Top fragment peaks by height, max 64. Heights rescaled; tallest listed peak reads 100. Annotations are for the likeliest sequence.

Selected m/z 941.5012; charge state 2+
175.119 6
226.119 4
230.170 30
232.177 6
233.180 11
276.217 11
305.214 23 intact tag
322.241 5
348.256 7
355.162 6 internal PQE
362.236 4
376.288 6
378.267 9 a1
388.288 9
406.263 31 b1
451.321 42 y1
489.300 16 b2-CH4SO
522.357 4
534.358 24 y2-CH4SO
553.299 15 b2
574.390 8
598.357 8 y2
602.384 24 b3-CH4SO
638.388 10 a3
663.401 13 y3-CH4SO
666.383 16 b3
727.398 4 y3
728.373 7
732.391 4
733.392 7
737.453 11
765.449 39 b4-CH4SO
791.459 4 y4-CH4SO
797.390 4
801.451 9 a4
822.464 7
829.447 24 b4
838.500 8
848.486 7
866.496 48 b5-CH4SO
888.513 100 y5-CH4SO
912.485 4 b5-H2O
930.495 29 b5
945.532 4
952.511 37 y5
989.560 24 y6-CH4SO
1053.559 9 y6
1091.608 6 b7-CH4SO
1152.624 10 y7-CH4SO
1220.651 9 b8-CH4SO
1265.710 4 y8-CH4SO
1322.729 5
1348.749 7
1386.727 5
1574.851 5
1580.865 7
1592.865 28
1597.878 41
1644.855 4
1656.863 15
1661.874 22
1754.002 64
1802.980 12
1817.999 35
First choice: (+304.21)-TM(+15.99)LYTPQEM(+15.99)K(+304.21) (very high, 99%)
PTMs: a TMTpro tag on the N-terminus, oxidation on M2, oxidation on M9 and a TMTpro tag on K10
Monoisotopic mass: 1880.9873 Da
Precursor error: +0.3 ppm
Backbone bonds with an ion: 8 of 9
Species: Homo sapiens
Observed mass: 1880.988 Da
Residues the ladder does not order: P6-Q7

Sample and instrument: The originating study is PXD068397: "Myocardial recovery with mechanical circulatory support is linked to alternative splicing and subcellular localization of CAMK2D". In terms of species, the sample is from Homo sapiens. Peptides were generated by digestion with trypsin. The experiment used Q Exactive HF-X as its mass spectrometer. The peak lists were processed by MaxQuant, which moves fragments of known charge to their 1+ m/z.